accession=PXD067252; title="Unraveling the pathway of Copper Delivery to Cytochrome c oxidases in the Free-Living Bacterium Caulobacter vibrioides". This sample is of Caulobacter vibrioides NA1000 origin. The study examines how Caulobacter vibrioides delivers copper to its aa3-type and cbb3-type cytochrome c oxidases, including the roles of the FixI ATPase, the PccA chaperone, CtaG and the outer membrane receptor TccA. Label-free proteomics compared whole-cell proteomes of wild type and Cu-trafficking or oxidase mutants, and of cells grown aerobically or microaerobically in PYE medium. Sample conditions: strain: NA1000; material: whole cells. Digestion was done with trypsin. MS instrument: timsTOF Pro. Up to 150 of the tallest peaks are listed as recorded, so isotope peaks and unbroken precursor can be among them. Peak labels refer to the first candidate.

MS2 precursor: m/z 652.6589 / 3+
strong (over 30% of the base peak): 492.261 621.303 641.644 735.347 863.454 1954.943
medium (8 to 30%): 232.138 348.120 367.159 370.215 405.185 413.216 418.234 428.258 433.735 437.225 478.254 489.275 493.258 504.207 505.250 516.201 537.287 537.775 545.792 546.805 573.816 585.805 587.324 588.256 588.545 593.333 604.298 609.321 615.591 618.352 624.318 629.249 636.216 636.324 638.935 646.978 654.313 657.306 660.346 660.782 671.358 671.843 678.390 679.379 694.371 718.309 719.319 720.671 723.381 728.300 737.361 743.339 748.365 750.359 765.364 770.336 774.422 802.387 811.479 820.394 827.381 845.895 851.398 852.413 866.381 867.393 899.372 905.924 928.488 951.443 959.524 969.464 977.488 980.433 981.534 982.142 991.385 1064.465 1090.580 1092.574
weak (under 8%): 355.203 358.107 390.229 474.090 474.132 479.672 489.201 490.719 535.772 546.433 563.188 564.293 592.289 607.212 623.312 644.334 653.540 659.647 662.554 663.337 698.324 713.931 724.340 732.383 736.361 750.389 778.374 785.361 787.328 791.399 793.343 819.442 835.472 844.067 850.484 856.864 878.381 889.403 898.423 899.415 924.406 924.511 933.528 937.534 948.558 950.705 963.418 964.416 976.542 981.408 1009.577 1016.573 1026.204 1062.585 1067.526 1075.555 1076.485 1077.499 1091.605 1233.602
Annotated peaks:
ion	m/z
y2	232.138
y4	492.261
y5	621.303
y6	735.347
y7	866.381
y8	980.433
y8^2	490.719
b7	863.454
b8	976.542
b9	1090.580
b9^2	545.792
y7-CH4SO	802.387
y9-NH3	1076.485
y14-NH3^2	820.394
b6-NH3	732.383
b12-NH3^2	724.340
a9	1062.585
p-NH3^3	646.978
int. ANIN	413.216
Interpretation: LWLHQANINMNEM(ox)IGR - 90%
Formula: C84H134N26O24S2 | Monoisotopic mass: 1954.9506 Da | Error: +2.2 ppm | Explained intensity: 25% | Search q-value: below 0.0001 | Order taken from the database: L1-N7, M13-I14, G15-R16